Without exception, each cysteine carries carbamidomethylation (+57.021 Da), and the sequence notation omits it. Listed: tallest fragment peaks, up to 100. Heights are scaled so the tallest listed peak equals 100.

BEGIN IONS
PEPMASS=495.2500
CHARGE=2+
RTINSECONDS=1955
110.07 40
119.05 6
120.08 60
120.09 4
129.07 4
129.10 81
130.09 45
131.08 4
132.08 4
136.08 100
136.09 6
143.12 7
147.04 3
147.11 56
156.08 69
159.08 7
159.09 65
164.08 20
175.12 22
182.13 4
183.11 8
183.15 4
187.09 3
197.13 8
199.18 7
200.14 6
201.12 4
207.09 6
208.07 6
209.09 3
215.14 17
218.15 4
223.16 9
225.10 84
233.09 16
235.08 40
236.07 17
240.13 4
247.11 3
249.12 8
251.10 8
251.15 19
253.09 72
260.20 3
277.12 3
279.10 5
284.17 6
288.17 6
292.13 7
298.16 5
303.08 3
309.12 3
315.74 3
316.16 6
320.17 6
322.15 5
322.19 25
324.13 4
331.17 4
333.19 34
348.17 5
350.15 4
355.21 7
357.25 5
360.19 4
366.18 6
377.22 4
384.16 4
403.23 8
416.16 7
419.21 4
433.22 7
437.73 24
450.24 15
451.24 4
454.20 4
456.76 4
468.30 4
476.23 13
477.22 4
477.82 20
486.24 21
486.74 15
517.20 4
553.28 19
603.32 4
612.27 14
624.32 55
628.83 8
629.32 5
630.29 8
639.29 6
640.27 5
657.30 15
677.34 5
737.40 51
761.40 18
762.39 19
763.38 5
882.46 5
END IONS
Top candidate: N[Deamidated]HIAGYWK
Chance of being right: 0.90
Modified residues: deamidation on N1
Formula: C47H64N12O12
Calculated mass: 988.4767 Da
Share of listed intensity explained: 62%
Backbone bonds with an ion: 6 of 7
From protein: Protein wntless homolog (WLS, Q5T9L3)
Observed mass: 988.485 Da
Order taken from the database: G5-Y6
Identified fragments: 110.07 is Imm-H, 129.07 is int(AG), 129.10 is y1-H2O, 130.09 is y1-NH3, 136.08 is Imm-Y, 147.11 is y1, 159.09 is Imm-W, 223.16 is int(HI-CO), 225.10 is a2, 235.08 is b2-H2O, 236.07 is b2-NH3, 251.15 is int(HI), 253.09 is b2, 292.13 is int(AGY), 316.16 is y2-NH3, 322.15 is int(YW-CO), 322.19 is int(HIA), 333.19 is y2, 348.17 is b3-H2O, 350.15 is int(YW), 366.18 is b3, 419.21 is b4-H2O, 437.73 is y7++, 476.23 is b5-H2O, 486.24 is precursor-H2O++, 486.74 is precursor-NH3++, 553.28 is y4, 624.32 is y5, 639.29 is b6-H2O, 640.27 is b6-NH3, 657.30 is b6, 737.40 is y6

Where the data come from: The material is from Homo sapiens. The proteins were cleaved with trypsin. Note that fragmentation was by HCD.